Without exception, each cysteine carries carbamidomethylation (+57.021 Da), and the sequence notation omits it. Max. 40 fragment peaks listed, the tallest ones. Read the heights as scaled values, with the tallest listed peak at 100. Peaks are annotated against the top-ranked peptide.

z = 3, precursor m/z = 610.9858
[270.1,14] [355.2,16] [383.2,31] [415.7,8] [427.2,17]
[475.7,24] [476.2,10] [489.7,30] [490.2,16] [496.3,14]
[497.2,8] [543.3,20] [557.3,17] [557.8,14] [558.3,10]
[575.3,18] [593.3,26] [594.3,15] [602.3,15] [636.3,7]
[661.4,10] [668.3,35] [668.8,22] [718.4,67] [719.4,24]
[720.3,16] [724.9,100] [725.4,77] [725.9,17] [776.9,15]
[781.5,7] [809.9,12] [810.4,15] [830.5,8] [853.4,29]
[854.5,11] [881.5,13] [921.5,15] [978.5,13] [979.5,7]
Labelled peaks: 661.4 is y(6), 718.4 is y(7), 881.5 is y(8), 978.5 is y(9), 489.7 is y(9) 2+, 668.3 is y(12) 2+, 724.9 is y(13) 2+, 781.5 is y(14) 2+, 810.4 is y(15) 2+, 270.1 is b(3), 383.2 is b(4), 496.3 is b(5), 853.4 is b(8), 427.2 is b(8) 2+, 475.7 is b(9) 2+, 557.8 is b(10) 2+, 593.3 is b(6)-NH3, 355.2 is a(4), 719.4 is y(7) M+1, 854.5 is b(8) M+1, 979.5 is y(9) M+1
Leading candidate: DPGLINKDPYGSGWIAK, probability 99%
PTMs: none | Chemical formula: C84H127N21O25 | Monoisotopic mass: 1829.9312 Da | Error: +2.4 ppm | Share of listed intensity explained: 61% | Protein: Glycine cleavage system H protein (gcvH, A0A1E7YWM3) | Location: 81-97 | Protein's organism: Acidithiobacillus caldus

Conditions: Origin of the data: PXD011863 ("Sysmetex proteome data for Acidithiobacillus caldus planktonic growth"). Derived from Acidithiobacillus caldus. Recorded for this sample: material: planktonic cells. Protease for the digest: trypsin. Measurements were performed with LTQ Orbitrap Elite as the instrument. Fragment masses are of low resolution, good to about 0.5 m/z.